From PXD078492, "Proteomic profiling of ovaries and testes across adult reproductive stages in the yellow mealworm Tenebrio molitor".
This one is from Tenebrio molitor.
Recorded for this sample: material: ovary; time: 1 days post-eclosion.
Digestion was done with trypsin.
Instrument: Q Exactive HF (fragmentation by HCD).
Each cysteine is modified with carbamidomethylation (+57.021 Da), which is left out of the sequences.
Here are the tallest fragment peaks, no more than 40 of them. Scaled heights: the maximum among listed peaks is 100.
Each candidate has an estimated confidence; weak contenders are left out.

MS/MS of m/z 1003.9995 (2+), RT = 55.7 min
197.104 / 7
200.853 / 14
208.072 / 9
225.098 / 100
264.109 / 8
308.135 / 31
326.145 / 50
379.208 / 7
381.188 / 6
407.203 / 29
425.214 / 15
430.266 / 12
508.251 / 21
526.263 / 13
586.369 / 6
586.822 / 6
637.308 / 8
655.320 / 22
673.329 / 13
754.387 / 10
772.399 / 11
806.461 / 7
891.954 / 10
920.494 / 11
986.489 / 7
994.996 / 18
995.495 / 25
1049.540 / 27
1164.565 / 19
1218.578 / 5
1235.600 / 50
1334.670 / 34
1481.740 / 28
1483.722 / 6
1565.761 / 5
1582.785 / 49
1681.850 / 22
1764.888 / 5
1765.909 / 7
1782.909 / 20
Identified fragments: 430.266 is y4, 586.369 is y5, 920.494 is y8, 1049.540 is y9, 1164.565 is y10, 1235.600 is y11, 1334.670 is y12, 1481.740 is y13, 1582.785 is y14, 1681.850 is y15, 1782.909 is y16, 891.954 is y16^2+, 225.098 is b2, 326.145 is b3, 425.214 is b4, 526.263 is b5, 673.329 is b6, 772.399 is b7, 1218.578 is y11-NH3, 1565.761 is y14-NH3, 1764.888 is y16-H2O, 308.135 is b3-H2O, 407.203 is b4-H2O, 508.251 is b5-H2O, 655.320 is b6-H2O, 754.387 is b7-H2O, 197.104 is a2, 994.996 is prec-H2O^2+, 995.495 is prec-NH3^2+
Candidate: SHTVTFVADENGYRPSVK
P(correct): 0.99
Calculated mass: 2005.9858 Da
Mass error: -0.7 ppm
Intensity explained: 89%
Bond coverage: 11 of 17
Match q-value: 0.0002
Protein match: Uncharacterized protein (GEV33_010524, A0A8J6HDV0)
Neutral mass: 2005.984 Da
Residues whose order the peaks leave open: S1-H2, N11-Y13, P15-K18